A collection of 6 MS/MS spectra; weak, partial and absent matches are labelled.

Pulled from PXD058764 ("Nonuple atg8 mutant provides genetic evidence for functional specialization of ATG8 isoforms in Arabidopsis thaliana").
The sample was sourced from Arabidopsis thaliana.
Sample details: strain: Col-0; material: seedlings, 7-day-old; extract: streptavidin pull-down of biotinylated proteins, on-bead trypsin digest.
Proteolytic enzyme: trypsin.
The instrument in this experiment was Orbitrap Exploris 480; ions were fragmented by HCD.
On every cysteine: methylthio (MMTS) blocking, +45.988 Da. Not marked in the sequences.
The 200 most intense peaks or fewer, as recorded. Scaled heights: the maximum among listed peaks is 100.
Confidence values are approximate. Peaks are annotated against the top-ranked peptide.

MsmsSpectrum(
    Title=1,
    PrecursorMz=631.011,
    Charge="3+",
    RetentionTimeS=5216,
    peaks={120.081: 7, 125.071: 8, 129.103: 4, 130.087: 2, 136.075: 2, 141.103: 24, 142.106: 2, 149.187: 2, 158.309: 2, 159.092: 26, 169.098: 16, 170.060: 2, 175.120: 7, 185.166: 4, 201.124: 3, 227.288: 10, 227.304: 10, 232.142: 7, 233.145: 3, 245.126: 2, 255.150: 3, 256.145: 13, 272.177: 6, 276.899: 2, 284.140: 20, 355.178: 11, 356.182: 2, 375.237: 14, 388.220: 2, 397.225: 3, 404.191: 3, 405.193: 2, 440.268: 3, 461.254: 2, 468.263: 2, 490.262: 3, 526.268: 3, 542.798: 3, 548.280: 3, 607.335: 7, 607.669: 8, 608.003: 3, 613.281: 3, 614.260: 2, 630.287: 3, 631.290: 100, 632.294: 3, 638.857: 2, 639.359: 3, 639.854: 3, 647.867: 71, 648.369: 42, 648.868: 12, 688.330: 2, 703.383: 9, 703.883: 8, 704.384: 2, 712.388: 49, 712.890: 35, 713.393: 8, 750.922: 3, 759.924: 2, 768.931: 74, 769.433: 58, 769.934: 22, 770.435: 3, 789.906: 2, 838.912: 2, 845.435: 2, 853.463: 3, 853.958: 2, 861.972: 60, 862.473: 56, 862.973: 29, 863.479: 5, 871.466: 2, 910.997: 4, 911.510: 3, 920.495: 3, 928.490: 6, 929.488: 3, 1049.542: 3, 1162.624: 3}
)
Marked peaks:
* 175.120 = y1
* 375.237 = y3
* 490.262 = y4
* 871.466 = y8
* 928.490 = y9
* 542.798 = y10²⁺
* 647.867 = y12²⁺
* 712.388 = y13²⁺
* 768.931 = y14²⁺
* 861.972 = y15²⁺
* 169.098 = b2
* 355.178 = b3
* 468.263 = b4
* 245.126 = y2-NH3
* 853.463 = y8-H2O
* 638.857 = y12-H2O²⁺
* 639.359 = y12-NH3²⁺
* 703.383 = y13-H2O²⁺
* 759.924 = y14-H2O²⁺
* 607.335 = b11-H2O²⁺
* 141.103 = a2
* 440.268 = a4
* 201.124 = int(LS)
* 256.145 = int(PW-CO)
* 284.140 = int(PW)
* 397.225 = int(PWL)
* 526.268 = int(PWLE)
* 159.092 = W immonium
* 142.106 = a2 13C
* 356.182 = b3 13C
* 648.369 = y12²⁺ 13C
* 648.868 = y12²⁺ 13C2
* 703.883 = y13-H2O²⁺ 13C
* 704.384 = y13-H2O²⁺ 13C2
* 712.890 = y13²⁺ 13C
* 713.393 = y13²⁺ 13C2
* 769.433 = y14²⁺ 13C
* 769.934 = y14²⁺ 13C2
* 770.435 = y14²⁺ 13C3
* 862.473 = y15²⁺ 13C
* 862.973 = y15²⁺ 13C2
* 863.479 = y15²⁺ 13C3
* 929.488 = y9 13C
Peptide: APWLEPLRGPNGLDLSR, probability 99%
Mods: none
Matched intensity: 75%
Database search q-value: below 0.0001
Order not fixed by the main ion series: A1-P2, P6-L7, P10-L13, L15-S16

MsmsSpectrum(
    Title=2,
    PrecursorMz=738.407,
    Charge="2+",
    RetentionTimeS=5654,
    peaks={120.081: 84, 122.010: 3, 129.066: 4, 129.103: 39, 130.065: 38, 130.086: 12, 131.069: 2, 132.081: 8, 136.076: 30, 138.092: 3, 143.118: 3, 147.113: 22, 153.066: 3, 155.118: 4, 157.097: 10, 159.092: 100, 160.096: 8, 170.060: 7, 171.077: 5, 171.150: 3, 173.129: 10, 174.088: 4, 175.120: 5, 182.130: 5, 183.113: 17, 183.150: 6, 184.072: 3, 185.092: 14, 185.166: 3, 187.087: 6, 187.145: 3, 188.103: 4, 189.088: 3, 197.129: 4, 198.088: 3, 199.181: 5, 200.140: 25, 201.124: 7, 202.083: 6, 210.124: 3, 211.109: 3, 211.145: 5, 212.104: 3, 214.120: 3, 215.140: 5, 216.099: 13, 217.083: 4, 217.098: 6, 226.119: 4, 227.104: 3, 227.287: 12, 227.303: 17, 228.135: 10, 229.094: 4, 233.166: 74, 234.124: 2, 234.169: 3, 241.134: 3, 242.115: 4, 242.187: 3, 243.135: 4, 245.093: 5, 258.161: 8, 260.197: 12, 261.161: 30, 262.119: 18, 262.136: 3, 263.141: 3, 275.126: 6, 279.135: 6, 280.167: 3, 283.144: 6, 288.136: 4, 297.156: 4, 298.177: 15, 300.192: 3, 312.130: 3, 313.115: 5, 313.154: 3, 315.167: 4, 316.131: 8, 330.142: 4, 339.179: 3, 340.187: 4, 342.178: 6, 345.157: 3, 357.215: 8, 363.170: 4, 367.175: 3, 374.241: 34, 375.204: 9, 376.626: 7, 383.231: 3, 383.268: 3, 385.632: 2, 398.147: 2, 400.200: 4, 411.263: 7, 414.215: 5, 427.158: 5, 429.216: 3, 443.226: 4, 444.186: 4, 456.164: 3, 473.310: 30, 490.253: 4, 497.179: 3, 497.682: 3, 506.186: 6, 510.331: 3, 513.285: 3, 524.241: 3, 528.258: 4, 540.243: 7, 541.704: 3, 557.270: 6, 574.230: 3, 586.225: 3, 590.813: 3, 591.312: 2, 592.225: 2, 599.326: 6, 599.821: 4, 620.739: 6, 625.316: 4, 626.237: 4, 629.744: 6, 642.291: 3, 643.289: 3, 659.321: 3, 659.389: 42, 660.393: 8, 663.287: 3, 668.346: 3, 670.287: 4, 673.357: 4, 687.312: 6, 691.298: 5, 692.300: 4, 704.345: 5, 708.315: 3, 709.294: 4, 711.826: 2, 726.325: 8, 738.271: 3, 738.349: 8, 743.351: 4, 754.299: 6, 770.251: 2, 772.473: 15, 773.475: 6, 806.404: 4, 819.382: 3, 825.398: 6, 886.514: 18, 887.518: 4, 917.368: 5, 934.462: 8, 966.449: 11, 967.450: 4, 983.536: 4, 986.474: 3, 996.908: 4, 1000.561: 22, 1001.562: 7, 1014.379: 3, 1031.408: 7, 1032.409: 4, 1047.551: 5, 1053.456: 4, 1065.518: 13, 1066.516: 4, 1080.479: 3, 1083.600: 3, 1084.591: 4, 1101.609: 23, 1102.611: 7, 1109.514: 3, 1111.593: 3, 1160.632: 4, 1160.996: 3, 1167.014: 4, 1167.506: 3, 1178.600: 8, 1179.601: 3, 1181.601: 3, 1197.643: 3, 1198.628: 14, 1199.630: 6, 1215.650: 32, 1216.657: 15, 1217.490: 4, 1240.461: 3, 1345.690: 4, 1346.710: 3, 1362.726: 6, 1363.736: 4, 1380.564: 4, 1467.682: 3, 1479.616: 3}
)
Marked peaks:
* 147.113 = y1
* 260.197 = y2
* 374.241 = y3
* 473.310 = y4
* 659.389 = y5
* 772.473 = y6
* 886.514 = y7
* 1000.561 = y8
* 1101.609 = y9
* 1215.650 = y10
* 1362.726 = y11
* 261.161 = b2
* 375.204 = b3
* 704.345 = b6
* 129.103 = y1-H2O
* 130.086 = y1-NH3
* 242.187 = y2-H2O
* 357.215 = y3-NH3
* 983.536 = y8-NH3
* 1083.600 = y9-H2O
* 1084.591 = y9-NH3
* 1197.643 = y10-H2O
* 1198.628 = y10-NH3
* 599.326 = y10-H2O²⁺
* 1345.690 = y11-NH3
* 673.357 = y11-NH3²⁺
* 687.312 = b6-NH3
* 986.474 = b8-NH3
* 233.166 = a2
* 188.103 = int(NT-CO)
* 198.088 = int(NT-H2O)
* 200.140 = int(NL-CO)
* 214.120 = int(VN)
* 216.099 = int(NT)
* 228.135 = int(NL)
* 229.094 = int(NN)
* 234.124 = int(FN-CO)
* 262.119 = int(FN)
* 312.130 = int(NTN-H2O)
* 330.142 = int(NTN)
* 342.178 = int(NNL)
* 345.157 = int(FNT-H2O)
* 363.170 = int(FNT)
* 400.200 = int(WVN)
* 414.215 = int(NLW)
* 443.226 = int(TNNL)
* 444.186 = int(NTNN)
* 513.285 = int(NLWV)
* 528.258 = int(NNLW)
* 120.081 = F immonium
* 159.092 = W immonium
* 160.096 = W immonium 13C
* 234.169 = a2 13C
* 660.393 = y5 13C
* 773.475 = y6 13C
* 887.518 = y7 13C
* 1001.562 = y8 13C
* 1102.611 = y9 13C
* 1199.630 = y10-NH3 13C
* 1216.657 = y10 13C
* 1363.736 = y11 13C
Peptide: IFNTNNLWVNLK, probability 99%
Mods: none
Matched intensity: 55%
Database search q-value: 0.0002
Order not fixed by the main ion series: none

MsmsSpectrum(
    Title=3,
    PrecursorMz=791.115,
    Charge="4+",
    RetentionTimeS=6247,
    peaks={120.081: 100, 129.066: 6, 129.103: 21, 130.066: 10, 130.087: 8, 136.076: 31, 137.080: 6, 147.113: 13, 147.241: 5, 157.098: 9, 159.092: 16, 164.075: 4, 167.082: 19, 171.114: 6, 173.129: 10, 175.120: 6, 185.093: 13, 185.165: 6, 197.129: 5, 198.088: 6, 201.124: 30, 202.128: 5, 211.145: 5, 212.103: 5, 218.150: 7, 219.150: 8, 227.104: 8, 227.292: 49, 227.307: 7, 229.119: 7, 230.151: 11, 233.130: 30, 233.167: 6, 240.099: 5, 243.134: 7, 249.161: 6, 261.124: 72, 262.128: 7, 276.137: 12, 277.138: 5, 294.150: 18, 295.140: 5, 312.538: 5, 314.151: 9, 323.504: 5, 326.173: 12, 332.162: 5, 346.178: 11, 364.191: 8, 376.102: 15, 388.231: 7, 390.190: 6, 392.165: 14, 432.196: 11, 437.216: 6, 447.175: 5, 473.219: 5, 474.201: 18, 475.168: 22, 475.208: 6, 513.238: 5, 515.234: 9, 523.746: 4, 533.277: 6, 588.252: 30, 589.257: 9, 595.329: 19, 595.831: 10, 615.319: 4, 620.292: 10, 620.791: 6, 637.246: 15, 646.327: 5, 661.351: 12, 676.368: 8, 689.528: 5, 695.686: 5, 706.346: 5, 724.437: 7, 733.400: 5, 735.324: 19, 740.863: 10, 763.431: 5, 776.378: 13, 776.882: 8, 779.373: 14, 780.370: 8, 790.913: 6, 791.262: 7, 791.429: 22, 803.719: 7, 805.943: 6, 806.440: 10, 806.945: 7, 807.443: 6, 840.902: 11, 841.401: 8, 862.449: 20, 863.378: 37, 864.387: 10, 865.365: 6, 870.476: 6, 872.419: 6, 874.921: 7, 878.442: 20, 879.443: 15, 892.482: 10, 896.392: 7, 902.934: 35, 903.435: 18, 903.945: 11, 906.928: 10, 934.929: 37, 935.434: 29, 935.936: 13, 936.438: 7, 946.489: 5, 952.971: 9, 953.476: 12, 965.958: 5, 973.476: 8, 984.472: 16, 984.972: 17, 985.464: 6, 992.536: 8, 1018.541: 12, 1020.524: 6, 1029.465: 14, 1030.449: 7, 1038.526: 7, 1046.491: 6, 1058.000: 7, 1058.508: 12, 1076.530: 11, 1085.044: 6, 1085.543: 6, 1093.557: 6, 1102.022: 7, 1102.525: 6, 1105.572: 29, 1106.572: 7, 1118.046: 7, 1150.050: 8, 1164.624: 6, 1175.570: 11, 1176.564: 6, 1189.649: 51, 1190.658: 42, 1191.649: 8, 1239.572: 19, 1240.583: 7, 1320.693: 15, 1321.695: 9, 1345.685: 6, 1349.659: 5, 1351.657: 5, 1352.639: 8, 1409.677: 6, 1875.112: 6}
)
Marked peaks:
* 147.113 = y1
* 294.150 = y2
* 872.419 = y7
* 973.476 = y8
* 1239.572 = y10
* 620.292 = y10²⁺
* 1352.639 = y11
* 1409.677 = y12
* 740.863 = y13²⁺
* 776.378 = y14²⁺
* 840.902 = y15²⁺
* 934.929 = y17²⁺
* 984.472 = y18²⁺
* 1058.000 = y19²⁺
* 1150.050 = y21²⁺
* 376.102 = b3
* 475.168 = b4
* 588.252 = b5
* 735.324 = b6
* 863.378 = b7
* 129.103 = y1-H2O
* 130.087 = y1-NH3
* 230.151 = y2-CH4SO
* 276.137 = y2-H2O
* 1175.570 = y10-CH4SO
* 1345.685 = y12-CH4SO
* 902.934 = y17-CH4SO²⁺
* 1118.046 = y21-CH4SO²⁺
* 1029.465 = b9-H2O
* 1030.449 = b9-NH3
* 447.175 = a4
* 314.151 = int(PSF-H2O)
* 326.173 = int(PEV)
* 332.162 = int(PSF)
* 437.216 = int(GIHE)
* 120.081 = F immonium
* 136.076 = Y immonium
* 137.080 = Y immonium 13C
* 277.138 = y2-H2O 13C
* 589.257 = b5 13C
* 620.791 = y10²⁺ 13C
* 776.882 = y14²⁺ 13C
* 841.401 = y15²⁺ 13C
* 864.387 = b7 13C
* 903.435 = y17-CH4SO²⁺ 13C
* 903.945 = y17-CH4SO²⁺ 13C2
* 935.434 = y17²⁺ 13C
* 935.936 = y17²⁺ 13C2
* 936.438 = y17²⁺ 13C3
* 984.972 = y18²⁺ 13C
* 1058.508 = y19²⁺ 13C
* 1176.564 = y10-CH4SO 13C
* 1240.583 = y10 13C
Peptide: CPEVLFQPSFVGMEAAGIHETTYNSIM(+15.99)K, probability 99%
Mods: oxidation on M27
Matched intensity: 41%
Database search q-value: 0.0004
Order not fixed by the main ion series: C1-E3, P8-S9, G12-M13, H19-E20, T22-I26

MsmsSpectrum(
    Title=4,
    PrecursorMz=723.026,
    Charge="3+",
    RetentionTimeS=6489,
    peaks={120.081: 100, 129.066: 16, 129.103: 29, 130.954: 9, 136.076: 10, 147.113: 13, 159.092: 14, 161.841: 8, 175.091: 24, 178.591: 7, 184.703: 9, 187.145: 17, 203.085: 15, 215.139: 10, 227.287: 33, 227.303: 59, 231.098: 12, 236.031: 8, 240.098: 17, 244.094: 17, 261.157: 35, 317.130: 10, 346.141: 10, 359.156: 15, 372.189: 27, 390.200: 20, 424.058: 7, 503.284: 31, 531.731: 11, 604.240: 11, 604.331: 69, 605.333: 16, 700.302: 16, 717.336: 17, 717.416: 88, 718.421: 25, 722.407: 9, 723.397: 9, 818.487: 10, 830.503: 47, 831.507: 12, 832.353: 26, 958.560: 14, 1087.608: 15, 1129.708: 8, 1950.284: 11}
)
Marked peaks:
* 147.113 = y1
* 261.157 = y2
* 390.200 = y3
* 503.284 = y4
* 604.331 = y5
* 717.416 = y6
* 830.503 = y7
* 958.560 = y8
* 1087.608 = y9
* 203.085 = b2
* 317.130 = b3
* 604.240 = b6
* 832.353 = b8
* 129.103 = y1-H2O
* 372.189 = y3-H2O
* 700.302 = b7-NH3
* 175.091 = a2
* 187.145 = int(IT-CO)
* 215.139 = int(IT)
* 231.098 = int(ET)
* 244.094 = int(NE)
* 359.156 = int(TEQ)
* 120.081 = F immonium
* 605.333 = y5 13C
* 718.421 = y6 13C
* 831.507 = y7 13C
Peptide: MANETGLDFTEQIITLENK, probability 99%
Mods: none
Matched intensity: 71%
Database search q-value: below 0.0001
Order not fixed by the main ion series: M1-A2, E4-G6, L7-D8, F9-T10

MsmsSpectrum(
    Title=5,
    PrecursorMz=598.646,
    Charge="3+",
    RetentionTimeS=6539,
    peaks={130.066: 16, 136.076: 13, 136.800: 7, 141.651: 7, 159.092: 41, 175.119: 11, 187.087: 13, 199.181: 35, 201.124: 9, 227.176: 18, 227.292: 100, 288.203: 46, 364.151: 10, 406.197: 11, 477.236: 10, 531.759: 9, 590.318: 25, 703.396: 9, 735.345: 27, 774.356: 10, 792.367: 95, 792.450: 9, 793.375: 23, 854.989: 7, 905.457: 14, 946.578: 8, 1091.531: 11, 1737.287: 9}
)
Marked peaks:
* 175.119 = y1
* 288.203 = y2
* 735.345 = y7
* 792.367 = y8
* 905.457 = y9
* 1091.531 = y10
* 227.176 = b2
* 590.318 = b5
* 703.396 = b6
* 774.356 = y8-H2O
* 199.181 = a2
* 364.151 = int(AEY)
* 406.197 = int(EYI)
* 477.236 = int(IAEY)
* 136.076 = Y immonium
* 159.092 = W immonium
* 793.375 = y8 13C
Peptide: IIAEYIWIGGSGMDIR, probability 99%
Mods: none
Matched intensity: 68%
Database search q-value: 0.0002
Order not fixed by the main ion series: A3-Y5, G10-D14

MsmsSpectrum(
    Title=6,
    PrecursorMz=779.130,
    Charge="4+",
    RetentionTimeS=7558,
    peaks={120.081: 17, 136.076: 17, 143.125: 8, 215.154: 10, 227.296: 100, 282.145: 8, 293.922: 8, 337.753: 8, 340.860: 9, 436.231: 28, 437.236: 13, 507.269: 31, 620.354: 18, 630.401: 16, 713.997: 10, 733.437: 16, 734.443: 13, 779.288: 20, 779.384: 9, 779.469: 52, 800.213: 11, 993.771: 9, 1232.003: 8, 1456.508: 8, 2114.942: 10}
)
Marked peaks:
* 436.231 = y4
* 507.269 = y5
* 620.354 = y6
* 733.437 = y7
* 630.401 = b6
* 120.081 = F immonium
* 136.076 = Y immonium
* 437.236 = y4 13C
* 734.443 = y7 13C
Peptide: KIAAFVPNDGCLNYIEENDEVLIAGFGR, probability 60%